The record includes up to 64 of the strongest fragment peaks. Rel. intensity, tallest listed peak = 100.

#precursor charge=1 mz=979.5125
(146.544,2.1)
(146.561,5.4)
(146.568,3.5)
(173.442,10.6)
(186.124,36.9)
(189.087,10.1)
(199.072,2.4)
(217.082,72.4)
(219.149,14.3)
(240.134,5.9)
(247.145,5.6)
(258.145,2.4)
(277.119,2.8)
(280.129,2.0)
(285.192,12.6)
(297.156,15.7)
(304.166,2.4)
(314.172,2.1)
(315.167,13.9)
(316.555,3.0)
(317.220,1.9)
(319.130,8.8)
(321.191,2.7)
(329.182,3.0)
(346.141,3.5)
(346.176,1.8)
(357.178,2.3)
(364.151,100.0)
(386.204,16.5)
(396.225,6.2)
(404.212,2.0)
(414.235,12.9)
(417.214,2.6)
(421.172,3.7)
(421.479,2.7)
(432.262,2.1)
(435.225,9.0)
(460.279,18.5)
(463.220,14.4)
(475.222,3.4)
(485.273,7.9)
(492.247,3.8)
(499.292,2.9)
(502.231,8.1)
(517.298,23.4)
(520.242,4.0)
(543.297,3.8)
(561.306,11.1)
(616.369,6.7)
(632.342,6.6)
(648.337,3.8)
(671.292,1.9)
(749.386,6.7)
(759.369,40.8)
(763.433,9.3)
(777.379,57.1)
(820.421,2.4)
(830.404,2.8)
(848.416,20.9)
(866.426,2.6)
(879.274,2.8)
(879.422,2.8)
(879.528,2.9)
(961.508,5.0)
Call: SEFVGKEAI
Chance of being right: 0.99
Runners-up: none close
Modified residues: none; Formula: C44H70N10O15; Share of listed intensity explained: 83%; Bond coverage: 7 of 8; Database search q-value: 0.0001; Protein: Cholesterol transporter ABCA5 (ABCA5, Q8WWZ7); Protein positions: 470-478; Protein's organism: Homo sapiens; Neutral mass: 978.505 Da
Peaks accounted for: 364.151 = b3, 217.082 = b2, 777.379 = b7, 759.369 = b7-H2O, 186.124 = int(GK), 517.298 = y5, 848.416 = b8, 460.279 = y4, 386.204 = int(GKEA), 297.156 = int(GKE-H2O), 463.220 = b4, 219.149 = int(FV-CO), 315.167 = int(GKE), 414.235 = int(VGKE), 285.192 = int(VGK), 189.087 = a2, 763.433 = y7, 435.225 = a4, 502.231 = b5-H2O, 616.369 = y6, 749.386 = a7, 240.134 = int(KE-H2O), 247.145 = int(FV), 961.508 = precursor-H2O, 520.242 = b5, 492.247 = a5, 648.337 = b6, 329.182 = int(KEA), 499.292 = y5-H2O, 830.404 = b8-H2O, 277.119 = int(EF), 258.145 = int(KE), 820.421 = a8, 304.166 = int(FVG), 314.172 = y3-H2O, 432.262 = int(FVGK)

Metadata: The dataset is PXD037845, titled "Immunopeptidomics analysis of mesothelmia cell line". The material is from Homo sapiens. HLA class I immunopeptidome of a patient-derived epithelioid mesothelioma cell line, explored to find candidate tumor antigens (cancer testis antigens, endogenous retrovirus-derived and modified peptides) for vaccines. HLA-I peptides were immunoprecipitated from one cell line and fractionated into 10 pooled RP-HPLC fractions, each analysed by LC-MS/MS. The peptides were measured without protease digestion. MS/MS acquired on Orbitrap Fusion.